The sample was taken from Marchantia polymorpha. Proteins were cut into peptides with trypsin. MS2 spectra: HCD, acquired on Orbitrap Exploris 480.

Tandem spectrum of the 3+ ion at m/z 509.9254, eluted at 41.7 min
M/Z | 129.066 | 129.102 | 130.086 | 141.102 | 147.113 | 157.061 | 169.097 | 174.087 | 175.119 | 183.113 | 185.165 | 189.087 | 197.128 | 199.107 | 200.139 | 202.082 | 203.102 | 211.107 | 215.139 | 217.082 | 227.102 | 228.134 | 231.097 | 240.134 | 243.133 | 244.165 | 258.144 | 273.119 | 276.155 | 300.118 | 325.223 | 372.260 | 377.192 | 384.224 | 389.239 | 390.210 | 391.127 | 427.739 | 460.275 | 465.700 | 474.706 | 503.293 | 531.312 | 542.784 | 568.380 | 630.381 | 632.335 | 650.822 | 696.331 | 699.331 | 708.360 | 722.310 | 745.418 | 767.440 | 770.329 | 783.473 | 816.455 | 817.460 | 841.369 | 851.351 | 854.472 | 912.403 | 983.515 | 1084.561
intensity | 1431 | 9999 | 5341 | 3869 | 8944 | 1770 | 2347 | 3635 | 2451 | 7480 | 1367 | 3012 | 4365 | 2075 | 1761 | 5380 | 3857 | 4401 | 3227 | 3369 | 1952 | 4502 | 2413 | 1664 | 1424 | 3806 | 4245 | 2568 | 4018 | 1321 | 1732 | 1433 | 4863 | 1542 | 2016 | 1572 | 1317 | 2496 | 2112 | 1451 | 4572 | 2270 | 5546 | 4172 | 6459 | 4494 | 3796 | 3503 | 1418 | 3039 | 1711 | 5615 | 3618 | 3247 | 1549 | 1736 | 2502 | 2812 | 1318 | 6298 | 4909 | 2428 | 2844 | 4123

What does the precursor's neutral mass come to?
Mass (neutral) 1526.754 Da, computed as (m/z − 1.00728) × 3.

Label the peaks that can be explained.
y(1) +K 147.11 | y(2) +E 276.16 | y(3) +L 389.24 | y(4) +A 460.28 | y(5) +A 531.31 | y(6) +V 630.38 | y(7) +H 767.44 | y(7)++ 384.22 | y(8) +S 854.47 | y(8)++ 427.74 | y(9) +E 983.52 | y(10) +T 1084.56 | y(10)++ 542.78 | y(12)++ +SE 650.82 | b(2) +LN 228.13 | y(1)-H2O 129.10 | y(1)-NH3 130.09 | y(2)-H2O 258.14 | y(13)-NH3++ 699.33 | b(2)-NH3 211.11 | a(2) 200.14

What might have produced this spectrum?
1. LNSETESHVAALEK: 99%